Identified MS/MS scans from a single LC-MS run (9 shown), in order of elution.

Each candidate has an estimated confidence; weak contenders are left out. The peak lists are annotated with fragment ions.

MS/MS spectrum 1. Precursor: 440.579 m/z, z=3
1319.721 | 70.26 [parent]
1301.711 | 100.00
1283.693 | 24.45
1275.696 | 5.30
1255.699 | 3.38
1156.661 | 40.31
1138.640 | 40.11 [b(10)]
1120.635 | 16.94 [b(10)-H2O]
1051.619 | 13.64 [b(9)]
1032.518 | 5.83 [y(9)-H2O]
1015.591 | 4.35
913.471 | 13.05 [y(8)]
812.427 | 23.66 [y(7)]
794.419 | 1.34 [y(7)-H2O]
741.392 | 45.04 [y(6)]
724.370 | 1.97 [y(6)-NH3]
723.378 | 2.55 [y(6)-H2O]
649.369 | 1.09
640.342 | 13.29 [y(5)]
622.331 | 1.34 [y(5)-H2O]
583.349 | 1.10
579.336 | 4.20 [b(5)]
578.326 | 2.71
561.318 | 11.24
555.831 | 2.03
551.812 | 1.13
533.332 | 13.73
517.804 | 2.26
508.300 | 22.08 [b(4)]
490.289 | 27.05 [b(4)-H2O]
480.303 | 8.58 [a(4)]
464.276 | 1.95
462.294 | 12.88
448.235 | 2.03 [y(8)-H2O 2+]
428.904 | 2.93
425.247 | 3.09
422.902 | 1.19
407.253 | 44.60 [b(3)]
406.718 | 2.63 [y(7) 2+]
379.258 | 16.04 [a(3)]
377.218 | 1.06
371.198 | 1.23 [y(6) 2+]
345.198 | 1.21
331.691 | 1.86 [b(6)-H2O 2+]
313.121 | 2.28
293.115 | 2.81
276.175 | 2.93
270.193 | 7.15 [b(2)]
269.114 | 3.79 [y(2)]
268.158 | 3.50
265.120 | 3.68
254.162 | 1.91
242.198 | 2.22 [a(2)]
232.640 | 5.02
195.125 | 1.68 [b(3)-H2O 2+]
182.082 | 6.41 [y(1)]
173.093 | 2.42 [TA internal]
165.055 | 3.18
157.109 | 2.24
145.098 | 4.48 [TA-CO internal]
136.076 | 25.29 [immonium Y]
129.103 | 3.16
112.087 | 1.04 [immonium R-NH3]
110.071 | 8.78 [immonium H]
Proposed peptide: RLHTATSRKSY
How sure: 99%
Also possible: nothing close
Modifications: none
Molecular formula: C56H94N20O17
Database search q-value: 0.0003
Source protein: Protein PRRC2A (PRRC2A, P48634)
Observed mass: 1318.715 Da

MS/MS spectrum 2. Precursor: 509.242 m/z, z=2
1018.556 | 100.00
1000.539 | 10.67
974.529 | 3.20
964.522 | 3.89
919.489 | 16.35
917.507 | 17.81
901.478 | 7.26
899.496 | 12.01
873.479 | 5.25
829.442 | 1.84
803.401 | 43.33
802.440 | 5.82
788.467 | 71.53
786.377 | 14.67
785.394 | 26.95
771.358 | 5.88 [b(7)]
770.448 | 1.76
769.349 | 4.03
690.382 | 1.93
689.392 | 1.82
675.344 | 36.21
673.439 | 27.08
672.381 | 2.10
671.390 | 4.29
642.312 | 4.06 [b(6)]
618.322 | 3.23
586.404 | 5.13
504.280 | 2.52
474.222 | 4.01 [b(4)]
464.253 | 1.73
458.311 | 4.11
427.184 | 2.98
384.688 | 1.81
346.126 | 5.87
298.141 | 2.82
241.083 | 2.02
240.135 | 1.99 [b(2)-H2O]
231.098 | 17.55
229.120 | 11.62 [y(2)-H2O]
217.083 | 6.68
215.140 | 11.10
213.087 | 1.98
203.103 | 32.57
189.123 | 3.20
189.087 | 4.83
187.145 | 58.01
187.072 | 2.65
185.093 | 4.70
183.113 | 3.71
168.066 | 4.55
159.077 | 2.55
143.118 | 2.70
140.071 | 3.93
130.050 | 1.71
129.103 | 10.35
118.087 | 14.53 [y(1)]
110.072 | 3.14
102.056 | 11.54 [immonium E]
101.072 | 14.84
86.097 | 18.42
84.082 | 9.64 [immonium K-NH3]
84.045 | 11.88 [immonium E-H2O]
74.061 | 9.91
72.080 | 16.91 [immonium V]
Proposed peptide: KESEPAEEV
How sure: 90%
Also possible: nothing close
Modifications: none
Molecular formula: C42H68N10O19
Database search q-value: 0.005
Source protein: DNA polymerase alpha catalytic subunit (POLA1, P09884)
Observed mass: 1016.469 Da
Probable co-eluting peptide: TEDSKRIAV [z=2] - y(2) 189.123, b(2) 231.098, b(3) 346.126, y(4) 458.311, y(5) 586.404, y(6) 673.439, y(7) 788.467, b(8) 901.478, y(8) 917.507

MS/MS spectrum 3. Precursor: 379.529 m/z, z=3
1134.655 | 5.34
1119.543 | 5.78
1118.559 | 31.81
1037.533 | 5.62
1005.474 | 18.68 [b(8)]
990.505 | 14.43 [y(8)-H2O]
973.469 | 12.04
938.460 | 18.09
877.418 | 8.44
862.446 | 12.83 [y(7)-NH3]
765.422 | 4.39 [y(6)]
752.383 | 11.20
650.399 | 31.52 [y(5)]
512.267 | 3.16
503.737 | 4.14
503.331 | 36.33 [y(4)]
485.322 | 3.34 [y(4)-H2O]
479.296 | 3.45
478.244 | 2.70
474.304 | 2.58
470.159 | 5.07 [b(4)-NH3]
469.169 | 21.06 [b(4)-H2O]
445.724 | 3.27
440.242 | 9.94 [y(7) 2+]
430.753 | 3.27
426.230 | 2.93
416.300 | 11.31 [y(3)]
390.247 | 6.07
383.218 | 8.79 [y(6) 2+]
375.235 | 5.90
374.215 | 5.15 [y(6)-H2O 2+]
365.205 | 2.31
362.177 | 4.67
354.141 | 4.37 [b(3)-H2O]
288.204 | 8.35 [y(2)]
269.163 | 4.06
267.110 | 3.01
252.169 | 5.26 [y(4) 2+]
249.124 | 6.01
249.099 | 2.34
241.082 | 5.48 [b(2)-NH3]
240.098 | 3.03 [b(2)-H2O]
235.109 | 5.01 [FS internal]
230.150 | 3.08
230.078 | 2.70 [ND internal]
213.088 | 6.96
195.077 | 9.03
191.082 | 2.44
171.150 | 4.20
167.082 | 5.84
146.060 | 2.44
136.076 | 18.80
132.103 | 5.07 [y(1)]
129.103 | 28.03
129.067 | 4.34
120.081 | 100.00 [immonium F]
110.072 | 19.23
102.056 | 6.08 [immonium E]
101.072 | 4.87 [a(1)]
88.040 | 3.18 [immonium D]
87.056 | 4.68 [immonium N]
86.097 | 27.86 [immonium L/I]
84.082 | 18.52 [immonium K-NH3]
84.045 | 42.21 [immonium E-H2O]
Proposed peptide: QENDFSKRI
How sure: 99%
Also possible: nothing close
Modifications: none
Molecular formula: C48H77N15O17
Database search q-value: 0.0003
Source protein: Acetyl-CoA carboxylase 1 (ACACA, Q13085)
Observed mass: 1135.565 Da

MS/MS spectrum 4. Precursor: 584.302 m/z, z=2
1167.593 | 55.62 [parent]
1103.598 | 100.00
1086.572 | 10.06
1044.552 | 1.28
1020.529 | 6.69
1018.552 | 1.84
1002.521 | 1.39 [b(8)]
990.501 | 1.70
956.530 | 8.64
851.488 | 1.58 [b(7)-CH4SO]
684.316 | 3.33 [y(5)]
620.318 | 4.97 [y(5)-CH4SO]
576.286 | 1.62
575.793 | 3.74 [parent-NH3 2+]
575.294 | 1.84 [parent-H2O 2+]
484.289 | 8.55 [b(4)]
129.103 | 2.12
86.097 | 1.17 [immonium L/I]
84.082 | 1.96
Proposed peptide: RVLDQM(+15.99)RSF
How sure: 90%
Also possible: nothing close
Modifications: oxidation on M6
Molecular formula: C49H82N16O15S
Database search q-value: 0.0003
Source protein: Alpha-N-acetylglucosaminidase (NAGLU, P54802)
Observed mass: 1166.589 Da

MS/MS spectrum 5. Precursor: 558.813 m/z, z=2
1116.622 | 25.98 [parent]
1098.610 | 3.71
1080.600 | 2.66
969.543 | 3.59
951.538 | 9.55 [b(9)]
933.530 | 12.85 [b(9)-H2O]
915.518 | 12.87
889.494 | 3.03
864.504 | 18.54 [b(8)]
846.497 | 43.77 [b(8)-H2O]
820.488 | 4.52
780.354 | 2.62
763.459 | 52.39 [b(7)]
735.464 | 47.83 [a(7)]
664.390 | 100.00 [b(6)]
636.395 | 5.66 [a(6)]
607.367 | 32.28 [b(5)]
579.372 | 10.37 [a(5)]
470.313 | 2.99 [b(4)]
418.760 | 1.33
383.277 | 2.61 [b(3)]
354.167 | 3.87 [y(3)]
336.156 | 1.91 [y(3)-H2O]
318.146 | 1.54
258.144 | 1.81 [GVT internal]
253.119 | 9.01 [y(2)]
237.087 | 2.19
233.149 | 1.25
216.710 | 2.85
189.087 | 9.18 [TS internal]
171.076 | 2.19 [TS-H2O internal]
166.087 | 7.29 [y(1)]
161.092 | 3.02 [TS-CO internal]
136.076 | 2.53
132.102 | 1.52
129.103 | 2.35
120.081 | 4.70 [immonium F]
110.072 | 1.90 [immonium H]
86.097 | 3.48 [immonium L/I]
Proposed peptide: RILSHGVTSF
How sure: 99%
Also possible: nothing close
Modifications: none
Molecular formula: C50H81N15O14
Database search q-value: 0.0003
Source protein: N-acetylglucosamine-6-phosphate deacetylase (AMDHD2, Q9Y303)
Observed mass: 1115.611 Da

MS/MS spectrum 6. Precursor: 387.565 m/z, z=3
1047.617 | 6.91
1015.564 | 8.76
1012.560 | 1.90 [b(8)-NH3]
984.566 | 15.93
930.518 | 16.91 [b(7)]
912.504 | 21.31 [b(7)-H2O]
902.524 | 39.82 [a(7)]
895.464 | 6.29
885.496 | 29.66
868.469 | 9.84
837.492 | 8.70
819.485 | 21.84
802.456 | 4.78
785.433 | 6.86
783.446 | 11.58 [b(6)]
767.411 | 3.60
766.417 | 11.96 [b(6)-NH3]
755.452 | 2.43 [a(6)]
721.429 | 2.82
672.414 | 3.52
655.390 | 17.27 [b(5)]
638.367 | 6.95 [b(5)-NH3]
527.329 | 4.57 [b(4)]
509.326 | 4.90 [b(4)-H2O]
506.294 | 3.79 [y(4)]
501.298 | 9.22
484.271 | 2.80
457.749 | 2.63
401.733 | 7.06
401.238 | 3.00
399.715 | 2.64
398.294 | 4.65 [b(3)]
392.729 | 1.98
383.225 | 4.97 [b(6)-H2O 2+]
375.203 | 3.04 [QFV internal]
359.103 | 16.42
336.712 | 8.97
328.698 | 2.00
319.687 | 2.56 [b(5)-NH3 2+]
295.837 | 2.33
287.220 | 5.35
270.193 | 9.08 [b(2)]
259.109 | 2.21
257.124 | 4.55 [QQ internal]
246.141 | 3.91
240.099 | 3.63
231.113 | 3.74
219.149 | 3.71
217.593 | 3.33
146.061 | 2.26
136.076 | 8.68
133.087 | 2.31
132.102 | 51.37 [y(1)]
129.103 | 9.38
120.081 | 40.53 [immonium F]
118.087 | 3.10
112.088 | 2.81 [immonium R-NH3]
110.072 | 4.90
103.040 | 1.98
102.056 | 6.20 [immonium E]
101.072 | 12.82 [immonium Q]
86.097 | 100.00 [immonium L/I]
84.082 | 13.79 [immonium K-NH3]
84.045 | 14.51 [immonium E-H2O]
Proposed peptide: RLKEQQFVI
How sure: 99%
Also possible: nothing close
Modifications: none
Molecular formula: C53H89N15O14
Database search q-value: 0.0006
Source protein: E3 SUMO-protein ligase ZBED1 (ZBED1, O96006)
Observed mass: 1159.673 Da

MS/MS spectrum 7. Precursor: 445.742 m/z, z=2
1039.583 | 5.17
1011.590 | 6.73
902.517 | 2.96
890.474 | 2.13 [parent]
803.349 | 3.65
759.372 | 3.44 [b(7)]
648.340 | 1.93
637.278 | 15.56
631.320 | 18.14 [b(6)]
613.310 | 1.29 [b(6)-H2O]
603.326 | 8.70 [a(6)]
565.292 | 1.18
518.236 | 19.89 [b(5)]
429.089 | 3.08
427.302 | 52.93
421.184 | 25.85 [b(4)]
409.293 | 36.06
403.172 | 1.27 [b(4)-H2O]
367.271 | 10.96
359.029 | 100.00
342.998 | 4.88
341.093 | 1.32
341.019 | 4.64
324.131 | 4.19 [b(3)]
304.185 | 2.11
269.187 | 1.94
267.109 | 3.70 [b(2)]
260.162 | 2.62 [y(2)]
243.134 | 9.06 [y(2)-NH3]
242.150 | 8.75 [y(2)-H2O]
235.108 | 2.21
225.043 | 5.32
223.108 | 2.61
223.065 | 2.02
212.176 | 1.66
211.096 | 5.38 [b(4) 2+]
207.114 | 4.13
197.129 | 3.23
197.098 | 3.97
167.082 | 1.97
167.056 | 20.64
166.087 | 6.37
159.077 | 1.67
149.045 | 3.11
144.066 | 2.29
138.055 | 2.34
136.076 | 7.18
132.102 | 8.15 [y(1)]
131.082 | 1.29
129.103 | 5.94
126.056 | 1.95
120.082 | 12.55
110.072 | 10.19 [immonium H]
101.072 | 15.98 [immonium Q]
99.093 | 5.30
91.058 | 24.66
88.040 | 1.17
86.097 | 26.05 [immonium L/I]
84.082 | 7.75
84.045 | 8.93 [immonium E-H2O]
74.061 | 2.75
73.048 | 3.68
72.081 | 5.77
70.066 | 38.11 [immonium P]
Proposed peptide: HEGPPLQL
How sure: 99%
Also possible: nothing close
Modifications: none
Molecular formula: C40H63N11O12
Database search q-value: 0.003
Source protein: Guanine nucleotide exchange factor VAV3 (VAV3, Q9UKW4)
Observed mass: 889.469 Da

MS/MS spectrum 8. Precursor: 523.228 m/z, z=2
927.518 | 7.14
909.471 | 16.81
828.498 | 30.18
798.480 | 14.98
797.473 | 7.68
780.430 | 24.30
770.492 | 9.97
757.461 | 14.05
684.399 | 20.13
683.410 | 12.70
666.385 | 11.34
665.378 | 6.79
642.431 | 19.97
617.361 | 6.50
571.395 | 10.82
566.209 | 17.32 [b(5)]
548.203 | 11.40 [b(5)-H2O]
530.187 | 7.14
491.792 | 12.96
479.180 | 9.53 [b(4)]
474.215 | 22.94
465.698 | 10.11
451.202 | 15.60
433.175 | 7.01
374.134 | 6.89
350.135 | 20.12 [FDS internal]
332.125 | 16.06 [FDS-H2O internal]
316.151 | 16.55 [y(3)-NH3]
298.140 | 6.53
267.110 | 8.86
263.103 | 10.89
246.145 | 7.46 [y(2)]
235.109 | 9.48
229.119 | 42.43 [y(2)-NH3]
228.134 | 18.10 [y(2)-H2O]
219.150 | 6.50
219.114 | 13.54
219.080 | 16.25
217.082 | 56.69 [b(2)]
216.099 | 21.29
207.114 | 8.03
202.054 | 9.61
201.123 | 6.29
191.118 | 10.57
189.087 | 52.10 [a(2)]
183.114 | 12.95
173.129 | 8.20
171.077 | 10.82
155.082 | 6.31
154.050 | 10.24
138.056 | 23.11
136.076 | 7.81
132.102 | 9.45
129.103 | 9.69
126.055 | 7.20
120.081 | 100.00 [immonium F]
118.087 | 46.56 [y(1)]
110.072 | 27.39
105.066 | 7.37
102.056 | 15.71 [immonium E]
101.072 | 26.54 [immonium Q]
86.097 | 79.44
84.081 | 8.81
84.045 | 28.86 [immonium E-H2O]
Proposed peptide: SEFDSFSQV
How sure: 99%
Also possible: nothing close
Modifications: none
Molecular formula: C46H64N10O18
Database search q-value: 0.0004
Source protein: PAN2-PAN3 deadenylation complex catalytic subunit PAN2 (PAN2, Q504Q3)
Observed mass: 1044.441 Da

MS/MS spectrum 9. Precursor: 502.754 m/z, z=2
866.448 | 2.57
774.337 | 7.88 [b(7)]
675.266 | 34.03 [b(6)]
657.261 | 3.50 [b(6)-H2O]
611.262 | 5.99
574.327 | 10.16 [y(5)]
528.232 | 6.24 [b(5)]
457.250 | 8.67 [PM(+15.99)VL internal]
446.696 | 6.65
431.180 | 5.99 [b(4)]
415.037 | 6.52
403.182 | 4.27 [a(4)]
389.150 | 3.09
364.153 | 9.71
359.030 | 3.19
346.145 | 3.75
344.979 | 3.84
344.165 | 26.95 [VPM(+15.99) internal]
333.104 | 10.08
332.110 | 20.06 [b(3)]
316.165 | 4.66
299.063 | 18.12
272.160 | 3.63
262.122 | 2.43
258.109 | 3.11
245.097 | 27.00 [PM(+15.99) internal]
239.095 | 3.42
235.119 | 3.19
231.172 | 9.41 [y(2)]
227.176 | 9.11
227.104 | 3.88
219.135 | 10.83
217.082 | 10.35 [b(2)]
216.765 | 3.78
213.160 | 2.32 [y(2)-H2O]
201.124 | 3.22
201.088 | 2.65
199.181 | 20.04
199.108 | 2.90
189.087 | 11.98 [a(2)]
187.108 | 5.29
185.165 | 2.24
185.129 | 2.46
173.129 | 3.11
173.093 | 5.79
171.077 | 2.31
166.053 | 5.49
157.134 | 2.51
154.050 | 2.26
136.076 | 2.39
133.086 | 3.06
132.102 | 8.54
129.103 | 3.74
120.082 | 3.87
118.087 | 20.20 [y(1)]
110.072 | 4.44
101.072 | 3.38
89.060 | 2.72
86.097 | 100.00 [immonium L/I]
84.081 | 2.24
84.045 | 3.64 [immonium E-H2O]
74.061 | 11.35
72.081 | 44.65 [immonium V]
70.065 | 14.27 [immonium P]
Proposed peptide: SEDVPM(+15.99)VLV
How sure: 99%
Also possible: nothing close
Modifications: oxidation on M6
Molecular formula: C43H73N9O16S
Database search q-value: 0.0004
Source protein: GTPase KRas (KRAS, P01116)
Observed mass: 1003.493 Da

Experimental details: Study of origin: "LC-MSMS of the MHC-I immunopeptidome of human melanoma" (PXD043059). Sample origin: Homo sapiens. Recorded for this sample: extract: MHC class I immunoprecipitated peptides. Was there a digestion step? No, the peptides were measured without protease treatment. Instrument of acquisition: orbitrap.